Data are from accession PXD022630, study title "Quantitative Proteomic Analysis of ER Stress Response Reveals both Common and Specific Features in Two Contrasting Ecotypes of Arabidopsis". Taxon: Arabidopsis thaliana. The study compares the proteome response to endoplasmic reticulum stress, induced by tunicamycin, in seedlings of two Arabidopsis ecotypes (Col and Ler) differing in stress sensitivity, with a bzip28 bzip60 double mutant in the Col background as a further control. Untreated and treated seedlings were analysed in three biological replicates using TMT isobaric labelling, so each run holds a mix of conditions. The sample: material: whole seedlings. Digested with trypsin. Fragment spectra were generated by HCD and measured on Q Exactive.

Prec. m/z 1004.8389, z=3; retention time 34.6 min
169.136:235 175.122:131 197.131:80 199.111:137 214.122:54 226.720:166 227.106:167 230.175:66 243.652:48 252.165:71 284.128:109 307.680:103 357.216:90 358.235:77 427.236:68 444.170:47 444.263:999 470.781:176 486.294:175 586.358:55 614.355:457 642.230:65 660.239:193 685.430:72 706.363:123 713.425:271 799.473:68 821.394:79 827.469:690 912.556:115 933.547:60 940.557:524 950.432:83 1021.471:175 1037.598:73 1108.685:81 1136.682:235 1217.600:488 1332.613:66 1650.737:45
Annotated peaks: y(4) at 444.263, b(6) at 827.469, b(7) at 940.557, y(11) at 1217.600, b(4) at 614.355, b(5) at 713.425, PV-CO internal at 169.136, b(9) at 1136.682, PEGC[+57.0215]TD internal at 660.239, b(3) at 486.294, y(9) at 1021.471, PE internal at 227.106, PT internal at 199.111, y(1) at 175.122, y(6) at 706.363, a(7) at 912.556, PEG internal at 284.128, y(8) at 950.432, a(9) at 1108.685, PV internal at 197.131, y(7) at 821.394, b(2) at 358.235, a(5) at 685.430, y(4)-NH3 at 427.236, a(6) at 799.473, intact tag at 230.175, a(4) at 586.358, y(4)-NH3++ at 214.122, y(15) at 1650.737
Suggested sequence: [+229.1629]-GAQQVNLPVPEGC[+57.0215]TDPVAEN[+0.9840]FDPTAR
How sure: 0.99
Chemical formula: C126[13C]4H203N34[15N]O45S | Theoretical neutral mass: 3011.4498 Da | Error: +15.0 ppm | Intensity explained: 86% | Bond coverage: 15 of 25 | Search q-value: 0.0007 | Source protein: Ribulose bisphosphate carboxylase/oxygenase activase, chloroplastic (RCA, P10896) | Protein positions: 439-464 | Protein's organism: Arabidopsis thaliana | Order taken from the database: G1-A2, P8-V9, P10-E11, G12-D15, P16-V17, F21-D22, P23-A25